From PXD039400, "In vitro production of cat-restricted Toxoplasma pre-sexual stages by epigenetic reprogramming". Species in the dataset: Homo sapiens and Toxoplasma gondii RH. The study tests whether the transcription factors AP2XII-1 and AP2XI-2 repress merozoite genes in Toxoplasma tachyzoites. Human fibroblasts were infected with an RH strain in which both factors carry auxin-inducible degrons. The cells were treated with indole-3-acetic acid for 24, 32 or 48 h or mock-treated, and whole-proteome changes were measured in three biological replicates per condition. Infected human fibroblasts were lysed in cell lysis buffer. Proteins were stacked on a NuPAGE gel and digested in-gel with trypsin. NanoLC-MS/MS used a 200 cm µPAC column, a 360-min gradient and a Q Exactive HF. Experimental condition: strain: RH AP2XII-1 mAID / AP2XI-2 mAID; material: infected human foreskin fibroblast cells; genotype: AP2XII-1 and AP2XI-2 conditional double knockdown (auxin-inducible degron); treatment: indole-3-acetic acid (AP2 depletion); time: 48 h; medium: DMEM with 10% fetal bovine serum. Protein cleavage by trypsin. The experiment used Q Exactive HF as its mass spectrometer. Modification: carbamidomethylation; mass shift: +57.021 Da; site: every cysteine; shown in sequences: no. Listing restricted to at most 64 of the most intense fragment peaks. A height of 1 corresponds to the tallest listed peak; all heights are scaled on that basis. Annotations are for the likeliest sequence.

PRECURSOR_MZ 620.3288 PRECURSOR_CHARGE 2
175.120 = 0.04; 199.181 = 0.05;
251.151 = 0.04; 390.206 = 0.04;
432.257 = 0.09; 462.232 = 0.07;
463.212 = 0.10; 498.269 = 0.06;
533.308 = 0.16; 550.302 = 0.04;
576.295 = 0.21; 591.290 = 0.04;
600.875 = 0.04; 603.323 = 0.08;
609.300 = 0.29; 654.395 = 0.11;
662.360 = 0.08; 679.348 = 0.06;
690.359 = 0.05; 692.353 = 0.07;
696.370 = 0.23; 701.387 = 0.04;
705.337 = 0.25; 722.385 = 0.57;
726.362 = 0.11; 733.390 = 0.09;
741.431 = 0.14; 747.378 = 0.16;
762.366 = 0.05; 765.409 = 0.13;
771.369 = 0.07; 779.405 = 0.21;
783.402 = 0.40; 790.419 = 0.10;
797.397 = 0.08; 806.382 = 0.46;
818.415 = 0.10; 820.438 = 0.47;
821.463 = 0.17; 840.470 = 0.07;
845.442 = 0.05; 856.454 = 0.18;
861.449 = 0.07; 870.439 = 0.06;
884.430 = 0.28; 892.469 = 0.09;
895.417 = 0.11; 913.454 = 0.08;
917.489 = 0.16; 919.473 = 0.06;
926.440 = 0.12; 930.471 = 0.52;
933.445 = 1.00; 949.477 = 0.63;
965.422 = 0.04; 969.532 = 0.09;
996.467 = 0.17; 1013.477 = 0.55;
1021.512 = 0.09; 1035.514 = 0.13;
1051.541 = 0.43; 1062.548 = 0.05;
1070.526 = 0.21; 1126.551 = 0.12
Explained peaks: 949.477 (y9-CH4SO), 1013.477 (y9), 820.438 (y8-CH4SO), 884.430 (y8), 1126.551 (y10), 726.362 (y6), 432.257 (y4), 662.360 (y6-CH4SO), 797.397 (y7), 199.181 (a2), 175.120 (y1)
Candidate: ILESAFM(+15.99)LGSR
Certainty: 0.90
Modified residues: oxidation on M7 | Error: +8.2 ppm | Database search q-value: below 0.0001 | Protein match: protein-serine/threonine phosphatase (BN1205_027590, B6KRG7) | Protein positions: 482-492
Probably co-isolated: HITEQIGM(+15.99)FSYTGLSR, 3+, precursor 619.31. Ions: 251.151 (b2), 533.308 (y5), 609.300 (b5), 696.370 (y6), 722.385 (b6), 779.405 (b7), 783.402 (y7), 926.440 (b8), 930.471 (y8)